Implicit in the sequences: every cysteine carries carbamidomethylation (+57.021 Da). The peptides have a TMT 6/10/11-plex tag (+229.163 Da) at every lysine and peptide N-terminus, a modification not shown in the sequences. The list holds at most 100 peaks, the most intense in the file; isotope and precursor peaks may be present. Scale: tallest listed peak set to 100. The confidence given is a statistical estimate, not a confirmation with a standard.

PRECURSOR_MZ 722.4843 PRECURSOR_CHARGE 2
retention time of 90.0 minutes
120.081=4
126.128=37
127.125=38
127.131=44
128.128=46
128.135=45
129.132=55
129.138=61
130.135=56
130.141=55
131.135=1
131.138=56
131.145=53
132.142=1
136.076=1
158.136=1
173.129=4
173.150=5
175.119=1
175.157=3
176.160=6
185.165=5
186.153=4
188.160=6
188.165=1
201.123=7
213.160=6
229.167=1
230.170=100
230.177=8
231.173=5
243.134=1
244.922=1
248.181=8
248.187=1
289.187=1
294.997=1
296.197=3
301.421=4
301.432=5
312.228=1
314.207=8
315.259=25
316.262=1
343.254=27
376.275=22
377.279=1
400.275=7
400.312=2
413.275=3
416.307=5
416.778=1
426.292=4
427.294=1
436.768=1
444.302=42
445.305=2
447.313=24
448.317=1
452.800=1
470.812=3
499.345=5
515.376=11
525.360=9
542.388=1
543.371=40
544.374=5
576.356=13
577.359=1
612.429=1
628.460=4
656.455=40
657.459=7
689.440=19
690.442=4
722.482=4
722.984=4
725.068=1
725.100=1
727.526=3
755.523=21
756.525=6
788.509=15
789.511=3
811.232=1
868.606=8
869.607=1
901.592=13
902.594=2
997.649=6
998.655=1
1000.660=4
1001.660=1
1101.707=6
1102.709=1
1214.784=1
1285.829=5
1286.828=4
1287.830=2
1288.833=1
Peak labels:
- tag ion, 230.170
- reporter ion, 129.138
- reporter ion, 131.138
- reporter ion, 130.135
- reporter ion, 129.132
- reporter ion, 130.141
- reporter ion, 131.145
- reporter ion, 128.128
- reporter ion, 128.135
- reporter ion, 127.131
- b2, 444.302
- b3, 543.371
- b4, 656.455
- reporter ion, 127.125
- reporter ion, 126.128
- b1, 343.254
- a1, 315.259
- y2, 447.313
- y1, 376.275
- b5, 755.523
- y4, 689.440
- y5, 788.509
- y3, 576.356
- y6, 901.592
- a3, 515.376
- b3-H2O, 525.360
- internal TVI, 314.207
- b6, 868.606
- internal TV, 201.123
- b4 13C, 657.459
- y8, 1101.707
- b5 13C, 756.525
- internal VI, 213.160
- b7, 997.649
- tag ion 13C, 231.173
- a2, 416.307
- b3 13C, 544.374
- internal VI-CO, 185.165
- a4, 628.460
- precursor 2+, 722.482
- y4 13C, 690.442
- internal TV-CO, 173.129
- y7, 1000.660
- precursor 2+ 13C, 722.984
- b2-H2O, 426.292
- internal TVIV, 413.275
- a5, 727.526
- y5 13C, 789.511
- internal TVI-H2O, 296.197
- b2 13C, 445.305
- y6 13C, 902.594
- y3 13C, 577.359
- y1 13C, 377.279
- y8 13C, 1102.709
- b2-H2O 13C, 427.294
- reporter ion, 131.135
- a1 13C, 316.262
- internal VIV, 312.228
- y2 13C, 448.317
- b6 13C, 869.607
- b7 13C, 998.655
- reporter ion 13C, 132.142
- internal LE, 243.134
- y7 13C, 1001.660
Best candidate: LTVIVLEAK
Chance of being right: 99%
Modified residues: only the fixed ones
Elemental formula: C62[13C]8H124N12[15N]2O17
Calculated mass: 1442.9478 Da
Intensity explained: 92%
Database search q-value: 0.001
Source protein: Synaptotagmin-5 (Syt5, Q9R0N5)
Location: 256-264
Taxon: Mus musculus
Measured neutral mass: 1442.954 Da

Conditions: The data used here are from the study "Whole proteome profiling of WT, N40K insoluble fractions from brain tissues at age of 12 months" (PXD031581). Organism(s): Mus musculus. Conditions of this sample: run type: fraction series; material: hippocampus; time: 12 months of age; extract: RIPA-insoluble fraction (8 M urea, 2% SDS); tmt mix: wild type and N40K transgenic; fraction: 32. Enzymatic digestion was performed using trypsin. The instrument in this experiment was Q Exactive HF; ions were fragmented by HCD.